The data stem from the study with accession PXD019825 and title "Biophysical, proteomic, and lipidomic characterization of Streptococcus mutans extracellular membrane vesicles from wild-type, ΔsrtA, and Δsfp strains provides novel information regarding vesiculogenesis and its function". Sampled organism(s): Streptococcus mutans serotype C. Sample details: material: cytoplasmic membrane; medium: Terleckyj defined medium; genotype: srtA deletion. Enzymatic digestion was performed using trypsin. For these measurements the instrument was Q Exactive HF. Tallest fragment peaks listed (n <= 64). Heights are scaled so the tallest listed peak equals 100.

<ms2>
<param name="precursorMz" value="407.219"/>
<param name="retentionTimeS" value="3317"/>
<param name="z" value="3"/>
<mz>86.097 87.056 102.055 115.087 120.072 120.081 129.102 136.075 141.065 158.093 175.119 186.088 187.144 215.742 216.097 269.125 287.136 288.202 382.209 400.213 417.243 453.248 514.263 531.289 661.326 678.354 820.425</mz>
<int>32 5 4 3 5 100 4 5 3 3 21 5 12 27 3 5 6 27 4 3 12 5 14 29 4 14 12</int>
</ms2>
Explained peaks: {"Imm-L/I": 86.097, "Imm-N": 87.056, "Imm-E": 102.055, "Imm-F": 120.081, "a(2)": 158.093, "y(1)": 175.119, "b(2)": 186.088, "int NT": 216.097, "b(3)-H2O": 269.125, "b(3)": 287.136, "y(2)": 288.202, "b(4)-H2O": 382.209, "b(4)": 400.213, "y(3)": 417.243, "b(5)-H2O": 453.248, "y(4)-NH3": 514.263, "y(4)": 531.289, "y(5)-NH3": 661.326, "y(5)": 678.354, "y(7)": 820.425}
Best candidate: ANTIAAFNEIR
P(correct): 0.99
PTMs: none; Chemical formula: C53H86N16O17; Calculated mass: 1218.6357 Da; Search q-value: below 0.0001; Protein: Glycine--tRNA ligase beta subunit (glyS, Q8CWY5); Position in protein: 667-677; Organism: Streptococcus mutans